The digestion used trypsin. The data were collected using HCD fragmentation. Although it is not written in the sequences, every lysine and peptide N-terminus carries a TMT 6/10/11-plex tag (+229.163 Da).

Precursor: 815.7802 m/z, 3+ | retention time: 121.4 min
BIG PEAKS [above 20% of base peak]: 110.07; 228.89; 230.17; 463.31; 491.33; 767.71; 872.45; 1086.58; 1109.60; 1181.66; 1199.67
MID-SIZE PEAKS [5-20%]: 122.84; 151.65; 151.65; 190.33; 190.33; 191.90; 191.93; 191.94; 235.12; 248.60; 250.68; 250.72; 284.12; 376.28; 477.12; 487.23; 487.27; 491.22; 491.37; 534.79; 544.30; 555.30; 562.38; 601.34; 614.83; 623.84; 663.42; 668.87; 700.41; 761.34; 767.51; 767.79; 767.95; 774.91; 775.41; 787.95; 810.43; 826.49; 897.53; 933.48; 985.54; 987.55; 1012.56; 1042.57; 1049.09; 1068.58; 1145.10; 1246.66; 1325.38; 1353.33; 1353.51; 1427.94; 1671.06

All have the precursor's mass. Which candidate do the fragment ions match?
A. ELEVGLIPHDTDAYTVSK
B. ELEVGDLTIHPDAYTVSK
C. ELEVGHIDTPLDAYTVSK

B - ELEVGDLTIHPDAYTVSK.

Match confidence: 0.99
Fragment matches:
376.28 y1
463.31 y2
562.38 y3
663.42 y4
826.49 y5
897.53 y6
1012.56 y7
1109.60 y8
555.30 y8^2
1246.66 y9
623.84 y9^2
601.34 b3
700.41 b4
872.45 b6
985.54 b7
1086.58 b8
1199.67 b9
668.87 b10^2
774.91 b12^2
810.43 b13^2
614.83 y9-18^2
1068.58 b8-18
1181.66 b9-18
933.48 b15-18^2
235.12 internal HP
284.12 internal PDA
110.07 H immonium
230.17 whole tag
775.41 b12^2 iso1